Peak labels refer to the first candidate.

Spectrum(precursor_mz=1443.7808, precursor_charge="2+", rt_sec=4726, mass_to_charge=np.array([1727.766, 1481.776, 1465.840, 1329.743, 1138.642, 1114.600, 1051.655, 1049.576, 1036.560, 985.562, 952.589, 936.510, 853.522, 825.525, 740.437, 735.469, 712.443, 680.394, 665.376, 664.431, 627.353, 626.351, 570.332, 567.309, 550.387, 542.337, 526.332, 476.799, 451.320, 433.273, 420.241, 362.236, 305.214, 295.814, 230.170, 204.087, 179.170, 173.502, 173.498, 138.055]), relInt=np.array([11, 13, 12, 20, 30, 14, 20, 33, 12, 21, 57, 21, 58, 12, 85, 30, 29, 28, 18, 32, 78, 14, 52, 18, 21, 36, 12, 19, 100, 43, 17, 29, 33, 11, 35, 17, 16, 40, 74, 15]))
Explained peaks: 305.214 is whole tag, 362.236 is b1, 433.273 is b2, 451.320 is y1, 542.337 is a3, 550.387 is y2, 570.332 is b3, 627.353 is b4, 664.431 is y3, 665.376 is b10^2, 712.443 is a5, 735.469 is y4, 740.437 is b5, 825.525 is a6, 853.522 is b6, 952.589 is b7, 985.562 is y6, 1051.655 is b8, 1114.600 is y7, 1329.743 is b10
Hits:
- [+304.2071]-GAHGIIVVYDVTDQESYANVK[+304.2071] - very high, 99%
Modified residues: a TMTpro tag on the N-terminus and a TMTpro tag on K21; Calculated mass: 2885.5420 Da; Error: +1.7 ppm; Backbone bonds with an ion: 15 of 20; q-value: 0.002; Measured neutral mass: 2885.547 Da

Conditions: The sample was taken from Rattus norvegicus. Enzymatic digestion was performed using trypsin. Precursors were fragmented using HCD; instrument: Orbitrap Fusion.